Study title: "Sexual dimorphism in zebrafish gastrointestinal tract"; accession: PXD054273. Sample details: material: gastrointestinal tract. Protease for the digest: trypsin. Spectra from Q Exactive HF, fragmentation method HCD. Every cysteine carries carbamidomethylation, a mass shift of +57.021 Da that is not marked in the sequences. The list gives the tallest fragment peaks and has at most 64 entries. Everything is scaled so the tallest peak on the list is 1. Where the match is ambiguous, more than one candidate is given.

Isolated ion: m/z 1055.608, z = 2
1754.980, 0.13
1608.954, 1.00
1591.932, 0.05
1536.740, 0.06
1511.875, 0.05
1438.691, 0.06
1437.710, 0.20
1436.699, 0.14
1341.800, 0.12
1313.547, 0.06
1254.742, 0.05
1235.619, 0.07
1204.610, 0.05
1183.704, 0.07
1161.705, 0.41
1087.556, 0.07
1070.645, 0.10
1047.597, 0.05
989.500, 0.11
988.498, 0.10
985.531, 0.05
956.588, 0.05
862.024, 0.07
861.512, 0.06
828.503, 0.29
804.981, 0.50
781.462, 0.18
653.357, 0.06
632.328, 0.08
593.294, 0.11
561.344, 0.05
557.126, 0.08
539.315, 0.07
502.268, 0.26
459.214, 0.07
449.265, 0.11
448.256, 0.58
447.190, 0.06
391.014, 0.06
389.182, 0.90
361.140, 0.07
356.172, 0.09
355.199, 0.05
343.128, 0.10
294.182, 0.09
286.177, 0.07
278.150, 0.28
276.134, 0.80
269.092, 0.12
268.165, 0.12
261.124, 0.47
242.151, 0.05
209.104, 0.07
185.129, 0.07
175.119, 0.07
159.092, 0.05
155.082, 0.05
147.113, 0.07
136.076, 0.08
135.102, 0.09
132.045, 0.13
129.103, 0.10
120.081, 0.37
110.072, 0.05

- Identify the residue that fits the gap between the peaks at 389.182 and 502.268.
  gap=113.086; residue=leucine or isoleucine (L/I); residue mass=113.084

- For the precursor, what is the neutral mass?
  (m/z − 1.00728) × 2 = 2109.201 Da.

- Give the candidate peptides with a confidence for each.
  1. [Acetyl]-AFQIPGLSALNKPGLIPGFK (firm, 99%)

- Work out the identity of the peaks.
  y1 (147.113); y2 (294.182); y4 (448.256); y5 (561.344); y8 (828.503); y9 (956.588); y10 (1070.645); y11 (1183.704); y12 (1254.742); y13 (1341.800); y15 (1511.875); y16 (1608.954); y16++ (804.981); y17++ (861.512); b2 (261.124); b3 (389.182); b4 (502.268); y1-H2O (129.103); y16-NH3 (1591.932); int. PG (155.082); int. AL (185.129); int. QI (242.151); int. IPG (268.165); int. FQ (276.134); int. PGLS (355.199); imm. F (120.081)

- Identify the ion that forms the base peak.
  The peak at m/z 1608.954 is y16: the last 16 residues (PGLSALNKPGLIPGFK), charge 1+.

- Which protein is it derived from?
  Uncharacterized protein LOC541492 (zgc:110843, Q58EB0), residues 2 to 21.